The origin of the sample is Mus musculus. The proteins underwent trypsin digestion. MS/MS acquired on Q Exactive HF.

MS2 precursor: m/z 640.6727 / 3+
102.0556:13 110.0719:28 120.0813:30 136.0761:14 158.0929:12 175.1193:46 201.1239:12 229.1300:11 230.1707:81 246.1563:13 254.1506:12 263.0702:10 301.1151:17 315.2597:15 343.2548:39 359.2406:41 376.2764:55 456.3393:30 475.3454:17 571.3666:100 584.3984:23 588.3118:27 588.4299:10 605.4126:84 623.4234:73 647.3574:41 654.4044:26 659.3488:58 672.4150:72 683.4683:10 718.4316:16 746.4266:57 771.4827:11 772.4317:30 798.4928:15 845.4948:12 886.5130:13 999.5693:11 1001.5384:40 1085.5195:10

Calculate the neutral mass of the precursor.
The neutral mass is 1918.996 Da, from (m/z − 1.00728) × 3.

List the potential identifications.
{"(+229.16)-LLDTVDDM(+15.99)LANDIAR": "99%"}

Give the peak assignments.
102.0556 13 unassigned
110.0719 28 unassigned
120.0813 30 unassigned
136.0761 14 unassigned
158.0929 12 y1-NH3
175.1193 46 y1
201.1239 12 internal TV
229.1300 11 y2-NH3
230.1707 81 intact tag
246.1563 13 y2
254.1506 12 unassigned
263.0702 10 internal DM(+15.99)
301.1151 17 internal AND
315.2597 15 a1
343.2548 39 b1
359.2406 41 y3
376.2764 55 unassigned
456.3393 30 b2
475.3454 17 unassigned
571.3666 100 b3
584.3984 23 unassigned
588.3118 27 y5
588.4299 10 unassigned
605.4126 84 unassigned
623.4234 73 unassigned
647.3574 41 unassigned
654.4044 26 b4-H2O
659.3488 58 y6
672.4150 72 b4
683.4683 10 unassigned
718.4316 16 unassigned
746.4266 57 unassigned
771.4827 11 b5
772.4317 30 y7
798.4928 15 unassigned
845.4948 12 unassigned
886.5130 13 b6
999.5693 11 unassigned
1001.5384 40 b7
1085.5195 10 y10-CH4SO

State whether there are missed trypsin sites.
Missed cleavages: none.

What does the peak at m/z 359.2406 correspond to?
Ion y3 is the peak at m/z 359.2406: the last 3 residues (IAR), charge 1+.

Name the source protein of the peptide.
EH domain-containing protein 1 (Ehd1, Q9WVK4), residues 378 to 392.